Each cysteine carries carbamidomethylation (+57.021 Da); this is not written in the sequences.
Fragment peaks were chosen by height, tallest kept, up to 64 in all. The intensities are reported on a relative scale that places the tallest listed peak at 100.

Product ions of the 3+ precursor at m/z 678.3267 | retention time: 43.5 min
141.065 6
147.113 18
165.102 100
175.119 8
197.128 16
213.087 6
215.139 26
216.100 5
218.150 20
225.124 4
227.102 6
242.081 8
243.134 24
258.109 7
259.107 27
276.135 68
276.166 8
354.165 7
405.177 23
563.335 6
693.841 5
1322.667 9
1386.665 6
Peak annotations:
147.113 y1
218.150 y2
1386.665 y12
693.841 y12^2
276.135 b2
405.177 b3
1322.667 y12-CH4SO
259.107 b2-NH3
213.087 internal PD
215.139 internal EL-CO
225.124 internal EL-H2O
227.102 internal EP
243.134 internal EL
258.109 internal QE
Sequence: FQELEPDENPRAELM[+15.9949]AK (90%)
PTMs: oxidation on M15 | Formula: C87H137N23O31S | Error: +0.5 ppm | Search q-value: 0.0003 | Neutral mass: 2031.958 Da | Residues the ladder does not order: F1-Q2, L4-E5, P6-M15

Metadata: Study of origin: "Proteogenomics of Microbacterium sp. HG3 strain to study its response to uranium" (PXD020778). Species of origin: Microbacterium sp. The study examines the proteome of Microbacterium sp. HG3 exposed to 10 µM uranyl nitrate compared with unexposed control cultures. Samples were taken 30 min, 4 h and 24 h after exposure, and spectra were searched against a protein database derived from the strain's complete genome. Conditions of this sample: strain: HG3. The digest was prepared with trypsin. Note that the instrument was Q Exactive HF.